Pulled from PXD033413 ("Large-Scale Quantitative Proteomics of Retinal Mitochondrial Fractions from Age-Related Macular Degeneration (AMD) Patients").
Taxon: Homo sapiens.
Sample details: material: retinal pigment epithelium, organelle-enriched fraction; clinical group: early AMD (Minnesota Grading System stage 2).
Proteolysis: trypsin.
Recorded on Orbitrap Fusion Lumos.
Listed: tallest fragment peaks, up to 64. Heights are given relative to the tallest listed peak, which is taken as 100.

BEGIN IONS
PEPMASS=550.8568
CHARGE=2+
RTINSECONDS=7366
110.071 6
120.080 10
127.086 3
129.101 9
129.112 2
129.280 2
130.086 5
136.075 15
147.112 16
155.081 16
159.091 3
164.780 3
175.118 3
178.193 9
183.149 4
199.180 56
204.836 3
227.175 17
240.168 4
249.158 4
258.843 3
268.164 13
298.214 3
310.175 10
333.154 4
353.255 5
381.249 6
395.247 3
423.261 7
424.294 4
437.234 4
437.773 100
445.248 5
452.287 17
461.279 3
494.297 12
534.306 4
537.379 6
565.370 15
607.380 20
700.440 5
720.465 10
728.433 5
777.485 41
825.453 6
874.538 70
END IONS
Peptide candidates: {"LLPGILALYK": "very strong"}
PTMs: none
Molecular formula: C55H93N11O12
Precursor mass error: -1.3 ppm
Bonds covered: 8 of 9
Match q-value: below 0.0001
Species: Homo sapiens
Order taken from the database: none
Identified fragments:
437.773	y8^2
874.538	y8
199.180	a2
777.485	y7
607.380	y5
452.287	PGILA internal
227.175	b2
147.112	y1
155.081	PG internal
136.075	Y immonium
565.370	PGILAL internal
268.164	LPG internal
494.297	y4
720.465	y6
310.175	y2
129.101	y1-H2O
423.261	y3
381.249	b4
353.255	a4
130.086	y1-NH3
127.086	PG-CO internal
298.214	ILA internal